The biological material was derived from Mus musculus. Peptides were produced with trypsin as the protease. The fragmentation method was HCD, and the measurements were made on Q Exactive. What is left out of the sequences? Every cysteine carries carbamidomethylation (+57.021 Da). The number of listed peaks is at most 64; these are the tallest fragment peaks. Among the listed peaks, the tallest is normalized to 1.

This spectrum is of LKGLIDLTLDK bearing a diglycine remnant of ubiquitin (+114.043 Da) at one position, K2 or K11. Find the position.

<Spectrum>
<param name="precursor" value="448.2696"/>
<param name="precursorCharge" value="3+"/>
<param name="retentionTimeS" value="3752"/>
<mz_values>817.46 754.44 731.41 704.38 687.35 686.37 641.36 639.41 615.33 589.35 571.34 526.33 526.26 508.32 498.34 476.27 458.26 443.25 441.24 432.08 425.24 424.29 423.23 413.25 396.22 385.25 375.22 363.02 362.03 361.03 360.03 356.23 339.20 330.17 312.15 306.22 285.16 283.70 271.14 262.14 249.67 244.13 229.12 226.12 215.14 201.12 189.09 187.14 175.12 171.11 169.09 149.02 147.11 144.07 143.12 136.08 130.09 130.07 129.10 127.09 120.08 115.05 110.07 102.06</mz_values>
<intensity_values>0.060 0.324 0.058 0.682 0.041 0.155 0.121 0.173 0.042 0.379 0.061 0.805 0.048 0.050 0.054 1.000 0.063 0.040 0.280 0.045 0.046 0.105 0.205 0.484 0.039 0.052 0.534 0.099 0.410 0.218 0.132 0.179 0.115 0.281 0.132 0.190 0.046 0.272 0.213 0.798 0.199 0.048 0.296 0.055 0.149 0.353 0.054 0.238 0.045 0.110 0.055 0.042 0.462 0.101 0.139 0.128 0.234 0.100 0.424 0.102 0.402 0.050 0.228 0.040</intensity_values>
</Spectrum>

The modification is placed on K2, which gives LK[+114.0429]GLIDLTLDK. y2 at 262.14, y4 at 476.27 and b4 at 526.33 can be matched with the modification on K2, but not with it on K11.

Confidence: 0.98
Fragment matches:
mz,ion
129.10,y1-18
130.09,y1-17
143.12,int(GL-28)
147.11,y1
171.11,int(GL)
187.14,int(LT-28)
201.12,int(ID-28)
215.14,int(LT)
229.12,int(ID)
244.13,y2-18
262.14,y2
312.15,int(DLT-18)
330.17,int(DLT)
339.20,b2-17
356.23,b2
375.22,y3
385.25,a3
396.22,b3-17
413.25,b3
443.25,int(IDLT)
458.26,y4-18
476.27,y4
498.34,a4
508.32,b4-18
526.33,b4
571.34,y5-18
589.35,y5
639.41,b5
686.37,y6-18
687.35,y6-17
704.38,y6
754.44,b6
817.46,y7